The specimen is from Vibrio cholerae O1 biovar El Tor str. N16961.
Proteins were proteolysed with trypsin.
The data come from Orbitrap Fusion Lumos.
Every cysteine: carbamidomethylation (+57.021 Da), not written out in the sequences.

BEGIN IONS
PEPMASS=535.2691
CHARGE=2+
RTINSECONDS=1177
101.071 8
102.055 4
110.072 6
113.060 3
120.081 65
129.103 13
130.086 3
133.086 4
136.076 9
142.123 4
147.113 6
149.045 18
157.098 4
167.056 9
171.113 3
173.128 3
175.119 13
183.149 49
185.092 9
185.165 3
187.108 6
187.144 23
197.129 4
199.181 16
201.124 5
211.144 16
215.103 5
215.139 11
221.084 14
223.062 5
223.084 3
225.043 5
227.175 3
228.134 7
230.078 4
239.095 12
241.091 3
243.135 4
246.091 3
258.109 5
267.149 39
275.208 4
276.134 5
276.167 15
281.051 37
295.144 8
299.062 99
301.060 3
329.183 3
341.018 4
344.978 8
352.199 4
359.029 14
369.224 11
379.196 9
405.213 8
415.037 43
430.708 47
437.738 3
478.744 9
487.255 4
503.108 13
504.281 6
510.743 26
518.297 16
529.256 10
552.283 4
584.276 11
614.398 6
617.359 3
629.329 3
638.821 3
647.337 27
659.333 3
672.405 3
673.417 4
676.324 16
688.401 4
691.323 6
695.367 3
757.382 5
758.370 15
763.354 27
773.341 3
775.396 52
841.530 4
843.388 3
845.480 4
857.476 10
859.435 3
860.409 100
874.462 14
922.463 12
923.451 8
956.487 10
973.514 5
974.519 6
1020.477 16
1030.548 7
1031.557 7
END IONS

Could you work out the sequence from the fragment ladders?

Precursor m/z = 535.2691, charge = 2+, neutral mass = 1068.524 Da.

In the y series, reading runs from the C-terminus and begins at water plus a proton (19.018):
y1 175.119: +156.101 = R
y2 276.167: +101.048 = T
y3 405.213: +129.046 = E
y4 518.297: +113.084 = L/I
y5 647.337: +129.040 = E
y6 775.396: +128.059 = Q
y7 922.463: +147.067 = F
Intact peptide (MH+) less the final y ion: 147.07 = F

The assignment is FFQELETR, and calculation gives its mass as 1068.524 Da. Note that the steps do not separate L from I.

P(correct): 0.99
Peak labels: y1 (175.12) | y2 (276.17) | y3 (405.21) | y4 (518.30) | y5 (647.34) | y6 (775.40) | y7 (922.46) | b2 (295.14) | y5-H2O (629.33) | y6-H2O (757.38) | y6-NH3 (758.37) | y6-H2O++ (379.20) | a2 (267.15) | imm(Q) (101.07) | imm(E) (102.06) | imm(F) (120.08)
Looks chimeric with: ITLNMGVGEAINDKK (3+, m/z 534.96): y1 (147.11) | b2 (215.14) | y2 (275.21) | y4 (504.28) | y5 (617.36) | y6 (688.40) | y8 (874.46) | y10 (1030.55)